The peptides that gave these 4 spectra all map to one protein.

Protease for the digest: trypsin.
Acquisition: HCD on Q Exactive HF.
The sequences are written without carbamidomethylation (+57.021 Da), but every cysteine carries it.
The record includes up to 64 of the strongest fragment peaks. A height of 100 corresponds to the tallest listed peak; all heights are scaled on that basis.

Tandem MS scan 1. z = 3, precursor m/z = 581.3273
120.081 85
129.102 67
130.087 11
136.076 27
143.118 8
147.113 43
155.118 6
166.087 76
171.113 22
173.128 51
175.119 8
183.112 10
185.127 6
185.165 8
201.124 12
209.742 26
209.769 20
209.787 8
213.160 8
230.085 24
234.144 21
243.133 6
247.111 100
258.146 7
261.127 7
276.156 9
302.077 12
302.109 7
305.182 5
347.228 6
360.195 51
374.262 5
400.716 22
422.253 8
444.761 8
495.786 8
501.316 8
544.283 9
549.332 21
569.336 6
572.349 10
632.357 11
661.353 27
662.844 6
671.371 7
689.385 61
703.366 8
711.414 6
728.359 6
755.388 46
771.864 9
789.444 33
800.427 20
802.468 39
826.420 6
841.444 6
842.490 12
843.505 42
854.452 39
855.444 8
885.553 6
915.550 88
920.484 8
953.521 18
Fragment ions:
a2: 247.111
y1-H2O: 129.102
b6: 755.388
y1: 147.113
b7: 854.452
y7: 789.444
imm. Y: 136.076
y6: 661.353
b8: 953.521
y2-NH3: 201.124
y1-NH3: 130.087
b4: 544.283
y8^2+: 444.761
y3: 305.182
Potential peptides:
1) [Gln->pyro-Glu]-QYRLPNVVKDQISAK (good, 90%)

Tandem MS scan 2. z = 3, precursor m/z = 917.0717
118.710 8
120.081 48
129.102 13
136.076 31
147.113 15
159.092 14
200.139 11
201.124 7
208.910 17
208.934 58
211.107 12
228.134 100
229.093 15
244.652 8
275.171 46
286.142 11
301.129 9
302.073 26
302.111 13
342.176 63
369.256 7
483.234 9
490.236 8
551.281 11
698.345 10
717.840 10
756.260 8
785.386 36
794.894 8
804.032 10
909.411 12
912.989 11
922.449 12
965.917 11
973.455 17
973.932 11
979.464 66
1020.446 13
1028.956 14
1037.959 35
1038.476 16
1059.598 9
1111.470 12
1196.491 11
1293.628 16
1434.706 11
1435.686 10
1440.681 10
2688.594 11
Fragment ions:
b2: 228.134
y9: 979.464
b3: 342.176
imm. F: 120.081
y3: 275.171
y7: 785.386
y18^2+: 1037.959
y17^2+: 973.455
y12: 1293.628
internal NN: 229.093
y1: 147.113
imm. W: 159.092
y18-H2O^2+: 1028.956
y1-H2O: 129.102
y19^2+: 1111.470
y16^2+: 909.411
b2-NH3: 211.107
y8: 922.449
a2: 200.139
y5: 551.281
y13: 1440.681
y6: 698.345
internal NW: 301.129
y9^2+: 490.236
y2-NH3: 201.124
Potential peptides:
1) INNWM[Oxidation]EQDDFFSNLGHSFFEGAK (firm, 99%)

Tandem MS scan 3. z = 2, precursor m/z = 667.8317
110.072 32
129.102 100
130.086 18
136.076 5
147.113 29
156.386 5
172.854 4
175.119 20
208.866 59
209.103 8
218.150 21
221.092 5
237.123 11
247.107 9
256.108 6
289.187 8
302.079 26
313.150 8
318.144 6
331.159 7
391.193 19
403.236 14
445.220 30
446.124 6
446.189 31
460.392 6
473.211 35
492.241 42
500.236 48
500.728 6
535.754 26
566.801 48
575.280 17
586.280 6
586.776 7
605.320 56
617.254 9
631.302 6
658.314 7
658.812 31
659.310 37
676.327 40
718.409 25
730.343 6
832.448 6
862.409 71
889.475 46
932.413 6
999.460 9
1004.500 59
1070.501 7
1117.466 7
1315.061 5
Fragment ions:
y9: 1004.500
y5: 605.320
y10^2+: 566.801
y8: 889.475
y4: 492.241
prec-NH3^2+: 659.310
b4: 446.189
y6: 718.409
y1: 175.119
y3: 391.193
b6: 617.254
b3-H2O: 313.150
b3: 331.159
y7: 832.448
b7: 730.343
Potential peptides:
1) SDKDGNIITSER (firm, 99%)

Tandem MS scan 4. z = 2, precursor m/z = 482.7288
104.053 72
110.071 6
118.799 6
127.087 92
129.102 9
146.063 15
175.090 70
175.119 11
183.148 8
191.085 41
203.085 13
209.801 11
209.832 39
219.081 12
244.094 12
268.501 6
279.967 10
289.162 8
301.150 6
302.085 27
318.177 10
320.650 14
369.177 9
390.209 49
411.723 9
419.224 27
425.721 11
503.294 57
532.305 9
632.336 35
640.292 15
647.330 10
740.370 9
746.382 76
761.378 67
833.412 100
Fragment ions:
y7: 833.412
y6: 746.382
imm. M: 104.053
y4: 503.294
y3: 390.209
a2: 191.085
y5: 632.336
b2: 219.081
internal NE: 244.094
y1: 175.119
y2: 289.162
Potential peptides:
1) MSNELTNR (firm, 99%)

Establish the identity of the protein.
Heat-shock protein Hsp20 (BSQ49_11185, A0A3S6QRJ1, Liquorilactobacillus hordei).

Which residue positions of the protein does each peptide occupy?
MSNELTNR (1-8), INNWMEQDDFFSNLGHSFFEGAK (9-31), SDKDGNIITSER (84-95), QYRLPNVVKDQISAK (103-117).

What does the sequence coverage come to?
Covered: 58 of 143 residues = 41%.